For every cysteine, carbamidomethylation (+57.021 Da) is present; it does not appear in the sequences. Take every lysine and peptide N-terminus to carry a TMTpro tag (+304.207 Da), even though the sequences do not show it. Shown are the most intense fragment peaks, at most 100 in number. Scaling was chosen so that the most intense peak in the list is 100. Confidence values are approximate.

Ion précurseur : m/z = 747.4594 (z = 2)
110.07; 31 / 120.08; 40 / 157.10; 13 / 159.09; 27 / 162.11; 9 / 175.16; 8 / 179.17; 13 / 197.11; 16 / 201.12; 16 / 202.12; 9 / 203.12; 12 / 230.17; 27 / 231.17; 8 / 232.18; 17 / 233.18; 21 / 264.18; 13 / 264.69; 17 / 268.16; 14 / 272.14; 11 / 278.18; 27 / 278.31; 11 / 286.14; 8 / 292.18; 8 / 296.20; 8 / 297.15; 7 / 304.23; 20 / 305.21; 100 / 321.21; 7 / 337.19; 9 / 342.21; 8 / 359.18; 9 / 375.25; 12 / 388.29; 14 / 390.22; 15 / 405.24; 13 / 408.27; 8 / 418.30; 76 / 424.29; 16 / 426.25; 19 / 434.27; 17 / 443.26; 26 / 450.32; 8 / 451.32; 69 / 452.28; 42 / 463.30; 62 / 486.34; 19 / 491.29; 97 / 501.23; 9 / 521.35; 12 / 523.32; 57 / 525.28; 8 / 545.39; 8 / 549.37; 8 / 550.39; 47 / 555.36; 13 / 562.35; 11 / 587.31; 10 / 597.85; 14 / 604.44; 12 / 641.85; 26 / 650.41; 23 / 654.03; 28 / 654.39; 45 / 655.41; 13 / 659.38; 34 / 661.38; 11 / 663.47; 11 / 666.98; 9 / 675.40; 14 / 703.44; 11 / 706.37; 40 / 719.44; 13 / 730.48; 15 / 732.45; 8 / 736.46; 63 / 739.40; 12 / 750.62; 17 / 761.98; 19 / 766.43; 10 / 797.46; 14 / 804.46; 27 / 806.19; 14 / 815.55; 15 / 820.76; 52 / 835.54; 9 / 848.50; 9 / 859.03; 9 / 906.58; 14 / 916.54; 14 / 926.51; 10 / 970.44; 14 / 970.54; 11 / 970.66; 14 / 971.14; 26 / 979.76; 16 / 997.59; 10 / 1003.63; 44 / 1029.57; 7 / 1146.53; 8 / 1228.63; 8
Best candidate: WPAVWVK
Posterior probability: 99%
Modified residues: only the fixed ones
Elemental formula: C62[13C]14H114N12[15N]4O14
Error: -0.6 ppm
Share of listed intensity explained: 29%
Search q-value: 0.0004
From protein: Serine incorporator 3 (SERINC3, Q13530)
Species: Homo sapiens
Neutral mass: 1492.904 Da
Order taken from the database: none
Ion assignments: 305.21 tag ion, 491.29 b1, 451.32 y1, 736.46 y3, 463.30 a1, 550.39 y2, 1003.63 y6, 659.38 b3, 159.09 imm. W, 906.58 y5, 268.16 int. PAV, 719.44 y3-NH3, 835.54 y4

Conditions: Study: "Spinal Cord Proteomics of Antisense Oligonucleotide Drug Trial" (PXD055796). Organism(s): Homo sapiens. Sample conditions: run type: fraction series; material: spinal cord tissue; extract: high-pH reversed-phase peptide fraction; fraction: 49. Protein digestion was performed with trypsin. Which instrument and fragmentation? Orbitrap Astral and HCD.